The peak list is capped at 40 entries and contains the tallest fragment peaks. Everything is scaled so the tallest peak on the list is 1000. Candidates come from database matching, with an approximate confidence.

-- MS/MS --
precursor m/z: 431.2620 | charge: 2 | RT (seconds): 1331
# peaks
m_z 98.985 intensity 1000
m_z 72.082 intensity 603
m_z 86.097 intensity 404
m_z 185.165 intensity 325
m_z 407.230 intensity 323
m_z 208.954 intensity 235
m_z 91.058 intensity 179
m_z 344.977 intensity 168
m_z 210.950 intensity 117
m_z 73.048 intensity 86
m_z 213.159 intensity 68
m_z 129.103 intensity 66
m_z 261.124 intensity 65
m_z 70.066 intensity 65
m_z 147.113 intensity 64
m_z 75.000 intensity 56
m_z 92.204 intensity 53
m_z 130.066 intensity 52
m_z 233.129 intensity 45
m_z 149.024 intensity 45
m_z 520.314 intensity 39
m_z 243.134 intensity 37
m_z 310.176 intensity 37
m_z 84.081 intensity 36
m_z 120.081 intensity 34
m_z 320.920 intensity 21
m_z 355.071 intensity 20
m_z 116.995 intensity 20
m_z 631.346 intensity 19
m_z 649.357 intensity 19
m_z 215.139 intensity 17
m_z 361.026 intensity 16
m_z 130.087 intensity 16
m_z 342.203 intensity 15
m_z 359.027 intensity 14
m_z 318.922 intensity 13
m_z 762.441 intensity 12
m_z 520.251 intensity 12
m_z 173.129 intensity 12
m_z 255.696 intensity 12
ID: VIELYPK
Probability correct: 95%
Close rivals: nothing close
Calculated monoisotopic mass: 860.5008 Da
Explained intensity: 50%
Backbone bonds with an ion: 5 of 6
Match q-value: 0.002
Species: Sporocytophaga myxococcoides
Neutral mass: 860.509 Da
Residues the ladder does not order: Y5-P6
Peak annotations: 147.113: y1, 407.230: y3, 520.314: y4, 649.357: y5, 762.441: y6, 213.159: b2, 342.203: b3, 129.103: y1-H2O, 130.087: y1-NH3, 631.346: y5-H2O, 185.165: a2, 215.139: int IE-CO, 233.129: int YP-CO, 243.134: int IE, 261.124: int YP, 70.066: immonium P, 72.082: immonium V, 84.081: immonium K-NH3, 86.097: immonium L/I

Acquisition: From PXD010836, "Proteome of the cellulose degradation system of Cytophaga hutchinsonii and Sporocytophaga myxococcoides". The study's record names Cytophaga hutchinsonii and Sporocytophaga myxococcoides. The sample: strain: DSM11118; extract: inner membrane fraction; medium: McBride minimal medium. The peptides come from proteins digested with trypsin. Fragmentation by HCD; spectra measured on Q Exactive.